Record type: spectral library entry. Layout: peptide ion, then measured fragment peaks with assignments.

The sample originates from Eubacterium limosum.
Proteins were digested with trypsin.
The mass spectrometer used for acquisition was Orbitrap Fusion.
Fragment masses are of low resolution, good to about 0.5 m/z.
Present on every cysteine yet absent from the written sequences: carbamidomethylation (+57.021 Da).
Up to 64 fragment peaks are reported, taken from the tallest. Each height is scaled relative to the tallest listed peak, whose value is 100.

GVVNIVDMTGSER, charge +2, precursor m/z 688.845
278.24 : 7%
304.27 : 3% y2
311.25 : 3%
339.26 : 8%
367.29 : 4%
384.28 : 6%
391.29 : 11% y3
424.33 : 5%
438.38 : 7%
448.27 : 37% y4
449.26 : 6% y4 13C
452.30 : 8%
455.38 : 7% a5
466.32 : 29% b5-NH3
467.34 : 5% b5-NH3 13C
483.37 : 34% b5
484.35 : 6% b5 13C
490.31 : 13%
491.30 : 3%
537.42 : 3%
549.29 : 25% y5
550.36 : 6% y5 13C
561.49 : 4% y10^2
565.41 : 20% b6-NH3
566.38 : 5% b6-NH3 13C
582.42 : 18% b6
583.53 : 6% b6 13C
602.14 : 3%
611.04 : 22% y11^2
658.10 : 3%
662.30 : 3% y6-H2O
666.34 : 3%
670.79 : 3%
671.59 : 6%
679.86 : 19% precursor-H2O^2
680.46 : 35%
681.43 : 4%
697.47 : 5% b7
795.43 : 56% y7
796.36 : 15% y7 13C
811.52 : 4% b8-NH3
812.46 : 7%
828.50 : 14% b8
829.50 : 6% b8 13C
876.46 : 4% y8-H2O
887.55 : 11%
888.58 : 5%
894.45 : 100% y8
895.43 : 37% y8 13C
911.48 : 4% b9-H2O
912.49 : 6% b9-NH3
925.45 : 11%
926.45 : 4%
929.54 : 22% b9
930.52 : 8% b9 13C
968.53 : 3% b10-H2O
986.56 : 6% b10
1007.55 : 10% y9
1008.55 : 4% y9 13C
1073.53 : 3% b11
1099.58 : 14%
1100.60 : 7%
1121.59 : 16% y10
1122.59 : 8% y10 13C
Match confidence: high, 99%

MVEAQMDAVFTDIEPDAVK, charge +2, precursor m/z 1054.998
529.25 : 80% y5
640.46 : 20%
658.37 : 48% y6
659.19 : 20% y6 13C
690.38 : 29% b6
762.35 : 22%
771.41 : 18% y7
876.23 : 36% b8
881.29 : 19%
886.48 : 56% y8
887.43 : 32% y8 13C
898.52 : 22%
932.88 : 23%
943.94 : 20%
952.06 : 28%
958.48 : 29%
966.29 : 28%
975.32 : 85% b9
976.31 : 51% b9 13C
987.43 : 45% y9
988.55 : 54%
989.69 : 30%
994.01 : 19%
998.64 : 21%
1003.10 : 35%
1008.26 : 21%
1016.27 : 19%
1018.17 : 31%
1019.44 : 27%
1023.32 : 32%
1024.15 : 44%
1025.35 : 27%
1028.56 : 70%
1029.52 : 20%
1034.45 : 48%
1036.53 : 43%
1037.83 : 21%
1041.44 : 30%
1098.21 : 19%
1103.19 : 23%
1122.10 : 62%
1122.75 : 31%
1123.57 : 27%
1134.45 : 100% y10
1135.55 : 49% y10 13C
1141.42 : 29%
1158.72 : 28%
1223.31 : 32% b11
1233.57 : 26% y11
1234.60 : 42%
1258.71 : 26%
1301.76 : 30%
1304.80 : 27%
1312.80 : 19%
1434.60 : 39%
1451.49 : 76% b13
1452.59 : 56% b13 13C
1453.51 : 21%
1514.42 : 18%
1550.54 : 36% y14
1551.73 : 34% y14 13C
1580.64 : 70% b14
1581.58 : 53% b14 13C
1665.72 : 19%
Match confidence: high, 99%

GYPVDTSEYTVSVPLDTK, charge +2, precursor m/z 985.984
326.22 : 3%
427.23 : 2%
555.39 : 7%
573.30 : 100% y5
574.27 : 18% y5 13C
575.22 : 3%
672.36 : 17% y6
673.31 : 3% y6 13C
759.37 : 37% y7
760.42 : 10% y7 13C
778.29 : 2%
792.49 : 2%
806.67 : 3%
831.45 : 3%
849.26 : 7% b8
850.29 : 3% b8 13C
858.46 : 10% y8
859.55 : 3% y8 13C
867.04 : 8%
876.18 : 93% y16^2
877.70 : 3%
950.57 : 6%
959.43 : 16% y9
960.41 : 5% y9 13C
968.13 : 4%
974.32 : 3%
976.89 : 4% precursor-H2O^2
977.58 : 2%
1012.45 : 7% b9
1095.35 : 3% b10-H2O
1113.34 : 5% b10
1122.55 : 13% y10
1123.63 : 6% y10 13C
1142.48 : 4%
1160.50 : 5%
1180.40 : 6%
1194.40 : 19% b11-H2O
1195.45 : 6% b11-H2O 13C
1212.45 : 20% b11
1213.46 : 7% b11 13C
1251.65 : 6% y11
1252.61 : 3% y11 13C
1263.55 : 5%
1264.49 : 2%
1281.48 : 6% b12-H2O
1282.55 : 3% b12-H2O 13C
1299.55 : 9% b12
1300.57 : 4% b12 13C
1338.60 : 10% y12
1339.64 : 4% y12 13C
1345.55 : 5%
1362.56 : 40%
1363.56 : 20%
1380.53 : 24% b13-H2O
1381.54 : 12% b13-H2O 13C
1398.57 : 28% b13
1399.64 : 13% b13 13C
1400.66 : 3%
1439.68 : 9% y13
1440.74 : 4% y13 13C
1554.69 : 9% y14
1555.68 : 5% y14 13C
1723.69 : 8% b16
1724.74 : 3% b16 13C
Match confidence: high, 99%

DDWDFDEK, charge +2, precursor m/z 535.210
159.05 : 10% imm(W)
185.05 : 13%
203.06 : 10% a2
231.00 : 29% b2
276.07 : 11% y2
302.26 : 5%
303.19 : 5%
381.05 : 7%
391.11 : 22% y3
392.04 : 8% y3 13C
399.15 : 6% b3-H2O
417.11 : 29% b3
418.18 : 6% b3 13C
420.34 : 31% y6^2
461.54 : 8%
472.98 : 14%
476.07 : 7%
476.89 : 6%
477.67 : 6%
481.48 : 9%
483.16 : 11%
486.17 : 4%
487.13 : 7%
488.93 : 13%
491.04 : 5%
491.74 : 8%
492.41 : 8%
494.81 : 9%
496.77 : 7%
499.95 : 12%
500.98 : 5%
503.12 : 14%
503.88 : 5%
505.14 : 8%
508.58 : 16%
512.48 : 13%
513.91 : 7%
514.89 : 15%
515.97 : 21%
516.94 : 80%
517.83 : 36%
519.10 : 20%
521.38 : 9%
522.72 : 8%
524.24 : 8%
525.48 : 12%
526.31 : 82% precursor-H2O^2
527.13 : 5%
528.16 : 5%
552.72 : 5%
586.08 : 5%
648.79 : 8%
653.25 : 76% y5
654.30 : 24% y5 13C
661.33 : 10%
672.79 : 9%
679.22 : 10% b5
687.95 : 5%
708.42 : 5%
794.45 : 13%
839.34 : 100% y6
840.27 : 49% y6 13C
841.24 : 10%
923.27 : 6% b7
Match confidence: high, 99%

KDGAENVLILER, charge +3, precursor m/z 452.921
159.13 : 7%
209.13 : 6% y3^2
227.23 : 5%
245.06 : 7%
265.74 : 18% y4^2
304.19 : 20% y2
322.25 : 38% y5^2
343.71 : 25%
357.83 : 31% b7^2
358.82 : 7%
376.35 : 5%
388.06 : 4%
395.15 : 8%
396.33 : 5%
400.31 : 25% y3-NH3
404.27 : 5%
405.59 : 7%
414.27 : 91% b8^2
415.29 : 12%
417.37 : 100% y3
418.16 : 35%
419.12 : 7%
426.42 : 6%
427.11 : 14%
430.31 : 8%
431.58 : 5%
433.79 : 4%
435.13 : 67%
436.06 : 11%
437.24 : 6%
440.49 : 14%
442.10 : 6%
443.43 : 14%
444.43 : 20%
445.23 : 8%
446.91 : 39% precursor-H2O^3
447.92 : 7%
470.90 : 55% b9^2
471.75 : 9%
527.44 : 32% b10^2
528.30 : 4%
530.30 : 88% y4
531.29 : 21% y4 13C
532.69 : 5%
586.35 : 4%
592.29 : 5%
605.08 : 5%
614.58 : 4%
615.22 : 6% b6
616.31 : 5%
633.34 : 11%
634.21 : 8%
643.41 : 29% y5
644.43 : 12% y5 13C
699.25 : 9%
714.27 : 36% b7
715.25 : 14% b7 13C
718.45 : 13%
719.57 : 7%
795.36 : 5%
812.26 : 8%
813.46 : 6%
827.47 : 10% b8
828.45 : 5% b8 13C
Match confidence: high, 99%